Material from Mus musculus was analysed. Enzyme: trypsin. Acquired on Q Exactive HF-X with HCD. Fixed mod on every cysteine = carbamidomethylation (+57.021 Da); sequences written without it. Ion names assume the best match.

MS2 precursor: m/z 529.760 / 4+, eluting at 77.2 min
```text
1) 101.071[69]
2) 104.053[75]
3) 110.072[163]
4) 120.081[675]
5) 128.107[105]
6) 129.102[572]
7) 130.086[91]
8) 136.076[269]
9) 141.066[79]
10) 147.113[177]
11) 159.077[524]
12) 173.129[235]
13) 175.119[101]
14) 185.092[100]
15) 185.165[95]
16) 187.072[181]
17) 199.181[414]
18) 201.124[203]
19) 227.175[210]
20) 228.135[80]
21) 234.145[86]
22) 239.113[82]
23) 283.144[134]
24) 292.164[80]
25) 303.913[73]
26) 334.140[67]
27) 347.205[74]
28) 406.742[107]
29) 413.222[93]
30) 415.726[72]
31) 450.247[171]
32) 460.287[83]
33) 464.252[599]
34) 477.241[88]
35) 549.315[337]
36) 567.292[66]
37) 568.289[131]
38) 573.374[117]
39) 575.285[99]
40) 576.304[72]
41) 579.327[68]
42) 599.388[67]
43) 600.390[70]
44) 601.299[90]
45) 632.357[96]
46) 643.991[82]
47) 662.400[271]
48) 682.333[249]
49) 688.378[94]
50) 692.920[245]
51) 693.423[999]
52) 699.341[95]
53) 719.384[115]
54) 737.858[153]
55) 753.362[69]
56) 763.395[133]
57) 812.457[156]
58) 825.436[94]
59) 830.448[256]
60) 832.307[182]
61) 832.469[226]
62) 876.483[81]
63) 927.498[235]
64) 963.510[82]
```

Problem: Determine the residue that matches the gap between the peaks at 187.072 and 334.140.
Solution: Gap: 147.068 | Match: phenylalanine (F) | Residue mass: 147.068

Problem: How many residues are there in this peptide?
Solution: It contains 17 residues.

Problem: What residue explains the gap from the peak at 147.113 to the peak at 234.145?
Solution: The spacing comes out at 87.032. That corresponds to serine (S), residue mass 87.032.

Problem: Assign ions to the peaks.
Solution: 147.11 y1 +K, 234.15 y2 +S, 688.38 y6, 825.44 y7 +H, 413.22 y7(2+), 568.29 y9(2+) +FY, 682.33 y11(2+) +PM, 643.99 y15(3+), 187.07 b2 +DA, 334.14 b3 +F, 753.36 b6 +YKQ, 129.10 y1-H2O, 130.09 y1-NH3, 737.86 y12-NH3(2+), 159.08 a2, 567.29 int FYKQ, 101.07 Imm-Q, 104.05 Imm-M, 110.07 Imm-H, 120.08 Imm-F, 136.08 Imm-Y

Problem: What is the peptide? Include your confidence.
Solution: DAFYKQPMFYHLGHFSK (prob. 0.99)

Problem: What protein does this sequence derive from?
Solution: Lysosomal acid glucosylceramidase (Gba1, P17439), residues 427 to 443.